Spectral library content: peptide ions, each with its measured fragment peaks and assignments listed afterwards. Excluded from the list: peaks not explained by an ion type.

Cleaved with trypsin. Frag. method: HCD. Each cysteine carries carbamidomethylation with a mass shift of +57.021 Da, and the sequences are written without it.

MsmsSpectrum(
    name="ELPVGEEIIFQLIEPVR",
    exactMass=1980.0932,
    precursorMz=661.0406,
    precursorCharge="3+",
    MZ=[120.081,169.133,175.119,183.149,197.129,211.144,215.139,243.133,276.134,340.188,371.239,383.193,453.272,500.282,512.234,613.366,625.318,726.452,854.510,1001.578],
    relInt=[100,15,18,13,17,11,32,19,28,13,39,14,15,35,16,60,29,44,24,26],
    ion=["imm F","internal-PV-CO","y1","internal-LP-CO","internal-PV","internal-LP","a2","b2","internal-FQ","b3","y3","internal-PVGE","internal-LIEP","y4","internal-PVGEE","y5","b6","y6","y7","y8"]
)
How sure: near certain